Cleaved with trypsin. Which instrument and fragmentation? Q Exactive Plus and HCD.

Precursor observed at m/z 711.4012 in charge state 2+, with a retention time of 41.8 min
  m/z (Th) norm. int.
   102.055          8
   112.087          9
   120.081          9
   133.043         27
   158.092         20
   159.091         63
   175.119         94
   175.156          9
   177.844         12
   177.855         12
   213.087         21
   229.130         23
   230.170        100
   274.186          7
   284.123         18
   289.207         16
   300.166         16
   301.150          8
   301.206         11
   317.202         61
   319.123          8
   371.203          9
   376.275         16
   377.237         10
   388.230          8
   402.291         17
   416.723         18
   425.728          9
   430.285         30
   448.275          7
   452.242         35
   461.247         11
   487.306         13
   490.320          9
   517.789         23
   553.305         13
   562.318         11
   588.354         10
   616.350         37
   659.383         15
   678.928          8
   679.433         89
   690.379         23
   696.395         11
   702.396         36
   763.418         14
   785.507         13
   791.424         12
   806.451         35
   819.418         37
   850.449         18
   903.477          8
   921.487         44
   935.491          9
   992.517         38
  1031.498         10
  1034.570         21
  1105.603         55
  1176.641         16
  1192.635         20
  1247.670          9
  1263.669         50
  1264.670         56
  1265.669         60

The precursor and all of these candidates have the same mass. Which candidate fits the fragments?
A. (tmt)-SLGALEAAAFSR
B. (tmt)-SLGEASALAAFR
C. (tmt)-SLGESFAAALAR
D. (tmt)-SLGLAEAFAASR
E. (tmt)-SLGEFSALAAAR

Answer: E
b and y ion matches: 9 for A, 11 for B, 14 for C, 9 for D and 17 for E.

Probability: 99%
Matched peaks:
* 102.055 = imm E
* 112.087 = imm R-NH3
* 120.081 = imm F
* 158.092 = y1-NH3
* 175.119 = y1
* 229.130 = y2-NH3
* 230.170 = tag ion
* 289.207 = a1
* 300.166 = y3-NH3
* 317.202 = b1
* 371.203 = y4-NH3
* 388.230 = y4
* 402.291 = a2
* 430.285 = b2
* 487.306 = b3
* 553.305 = y11++
* 588.354 = a4
* 616.350 = b4
* 659.383 = y7
* 702.396 = parent-H2O++
* 763.418 = b5
* 806.451 = y8
* 850.449 = b6
* 903.477 = b7-H2O
* 921.487 = b7
* 935.491 = y9
* 992.517 = y10
* 1034.570 = b8
* 1105.603 = b9
* 1176.641 = b10